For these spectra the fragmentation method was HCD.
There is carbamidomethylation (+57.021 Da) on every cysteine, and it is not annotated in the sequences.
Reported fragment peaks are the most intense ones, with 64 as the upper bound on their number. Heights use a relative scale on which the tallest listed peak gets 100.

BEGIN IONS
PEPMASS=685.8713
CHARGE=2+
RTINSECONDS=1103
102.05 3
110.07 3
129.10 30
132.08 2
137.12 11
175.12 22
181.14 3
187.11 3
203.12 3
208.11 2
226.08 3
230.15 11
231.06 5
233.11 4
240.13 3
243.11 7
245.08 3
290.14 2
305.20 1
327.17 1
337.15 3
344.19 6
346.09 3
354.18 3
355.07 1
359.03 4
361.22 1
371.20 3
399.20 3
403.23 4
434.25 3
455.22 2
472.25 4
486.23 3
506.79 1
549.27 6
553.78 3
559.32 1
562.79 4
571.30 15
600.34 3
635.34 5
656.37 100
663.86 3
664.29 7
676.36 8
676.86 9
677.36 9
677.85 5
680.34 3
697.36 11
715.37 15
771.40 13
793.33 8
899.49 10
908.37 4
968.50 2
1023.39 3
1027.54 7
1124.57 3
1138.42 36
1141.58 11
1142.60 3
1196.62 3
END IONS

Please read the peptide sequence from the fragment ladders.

The neutral mass calculated from the precursor m/z 685.8713 and charge 2+ is 1369.728 Da.

y series, C-terminal residue first, counted from water plus a proton (19.018):
y1 175.12: +156.10 = R
y2 290.14: +115.02 = D
y3 403.23: +113.09 = L/I
y 559.32: +156.09 = a gap (could be R, or G + V, in either order)
y 656.37: +97.05 = P
y 771.40: +115.03 = D
y 899.49: +128.09 = K
y 1027.54: +128.05 = Q
y 1141.58: +114.04 = N
MH+ minus the last y ion: 229.16 = a gap (could be K + T, in either order)

b series from the N-terminal end, starting value H+ (1.007):
b2 230.15: +229.14 = a gap (could be K + T, in either order)
b3 344.19: +114.04 = N
b4 472.25: +128.06 = Q
b5 600.34: +128.09 = K
b6 715.37: +115.03 = D
b 968.50: +253.13 = an unread stretch
b 1196.62: +228.12 = a gap (could be D + L/I, or E + V, in either order)
From the end of the b ladder to the whole peptide (MH+, less water): 156.10 = R

What the steps support is {229.14}NQKDP{156.09}LDR; they leave the rest open. Any L could be I.

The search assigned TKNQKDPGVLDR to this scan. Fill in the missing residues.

- TK: calculated 229.143, observed 229.14
- GV: calculated 156.090, observed 156.09
Its calculated mass is 1369.731 Da, and the precursor gives 1369.728.

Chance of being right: 99%
Peak identities:
- 175.12: y1
- 290.14: y2
- 403.23: y3
- 559.32: y5
- 656.37: y6
- 771.40: y7
- 899.49: y8
- 1027.54: y9
- 1141.58: y10
- 571.30: y10(2+)
- 635.34: y11(2+)
- 230.15: b2
- 344.19: b3
- 472.25: b4
- 600.34: b5
- 715.37: b6
- 968.50: b9
- 1196.62: b11
- 1124.57: y10-17
- 562.79: y10-17(2+)
- 327.17: b3-17
- 455.22: b4-17
- 697.36: b6-18
- 676.86: parent-18(2+)
- 677.36: parent-17(2+)
- 243.11: internal NQ
- 371.20: internal KNQ
- 486.23: internal NQKD